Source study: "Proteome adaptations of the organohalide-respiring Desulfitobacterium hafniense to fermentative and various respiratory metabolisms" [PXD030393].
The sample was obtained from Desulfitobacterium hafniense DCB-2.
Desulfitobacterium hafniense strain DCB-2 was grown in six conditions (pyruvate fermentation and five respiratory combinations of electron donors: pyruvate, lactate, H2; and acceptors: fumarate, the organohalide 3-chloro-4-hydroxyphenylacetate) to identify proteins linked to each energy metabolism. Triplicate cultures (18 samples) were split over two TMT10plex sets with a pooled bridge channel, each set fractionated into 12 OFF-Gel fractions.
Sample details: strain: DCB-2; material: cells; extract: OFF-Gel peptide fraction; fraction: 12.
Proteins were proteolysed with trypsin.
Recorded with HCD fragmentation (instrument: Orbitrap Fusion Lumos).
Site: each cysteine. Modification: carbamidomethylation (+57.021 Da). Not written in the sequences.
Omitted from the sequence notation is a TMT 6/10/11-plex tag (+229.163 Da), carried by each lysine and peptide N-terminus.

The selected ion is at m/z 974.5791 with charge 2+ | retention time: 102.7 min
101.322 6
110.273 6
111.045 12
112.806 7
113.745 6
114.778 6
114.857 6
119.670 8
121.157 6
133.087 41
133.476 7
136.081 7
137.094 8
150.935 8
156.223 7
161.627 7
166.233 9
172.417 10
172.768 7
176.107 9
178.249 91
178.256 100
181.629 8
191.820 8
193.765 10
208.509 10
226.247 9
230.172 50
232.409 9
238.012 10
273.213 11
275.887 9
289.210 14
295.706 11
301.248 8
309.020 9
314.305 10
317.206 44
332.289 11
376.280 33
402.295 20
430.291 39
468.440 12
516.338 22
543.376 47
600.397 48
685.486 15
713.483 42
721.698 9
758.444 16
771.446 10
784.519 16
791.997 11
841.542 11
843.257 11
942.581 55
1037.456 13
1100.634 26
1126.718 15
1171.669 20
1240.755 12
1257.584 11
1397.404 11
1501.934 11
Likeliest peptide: SILGLAGTAINGAGM[Oxidation]K
Confidence: 99%
Modified residues: oxidation on M15; Formula: C79[13C]8H152N20[15N]2O25S; Calculated mass: 1947.1229 Da; Bond coverage: 10 of 15; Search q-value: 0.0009; Observed mass: 1947.144 Da; Order not fixed by the main ion series: T8-I10, G12-M15
Ions assigned:
230.172 tag ion
289.210 a1
317.206 b1
376.280 y1
402.295 a2
430.291 b2
516.338 y3-CH4SO
543.376 b3
600.397 b4
685.486 a5
713.483 b5
758.444 y6-CH4SO
784.519 b6
841.542 b7
942.581 parent-CH4SO^2
1100.634 y10-CH4SO
1126.718 b10
1171.669 y11-CH4SO
1240.755 b11